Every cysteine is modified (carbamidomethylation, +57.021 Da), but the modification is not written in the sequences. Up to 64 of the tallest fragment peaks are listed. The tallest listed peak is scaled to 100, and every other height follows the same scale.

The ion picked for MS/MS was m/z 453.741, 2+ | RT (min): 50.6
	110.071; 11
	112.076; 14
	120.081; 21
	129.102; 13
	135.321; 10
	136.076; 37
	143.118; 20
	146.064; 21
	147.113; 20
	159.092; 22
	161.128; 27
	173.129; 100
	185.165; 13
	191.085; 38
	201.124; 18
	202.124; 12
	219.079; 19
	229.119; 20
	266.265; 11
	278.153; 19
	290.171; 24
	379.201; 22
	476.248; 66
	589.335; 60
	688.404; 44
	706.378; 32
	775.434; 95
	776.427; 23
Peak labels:
  147.113 y1 +K
  290.171 y2 +E(me)
  476.248 y3 +W
  589.335 y4 +I
  688.404 y5 +V
  775.434 y6 +S
  219.079 b2 +MS
  129.102 y1-H2O
  191.085 a2
  159.092 imm W
Hits: {"MSVIWE(me)K": "medium", "MSVIWEK(me)": "very low"}
Organism: Homo sapiens

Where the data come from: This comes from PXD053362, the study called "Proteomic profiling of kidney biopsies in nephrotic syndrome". The sample material stems from Homo sapiens. Sample conditions: material: laser-microdissected kidney biopsy tissue (FFPE); clinical group: idiopathic nephrotic syndrome. The proteins underwent trypsin digestion. The measurements used Orbitrap Exploris 480 as the mass spectrometer and HCD for fragmentation.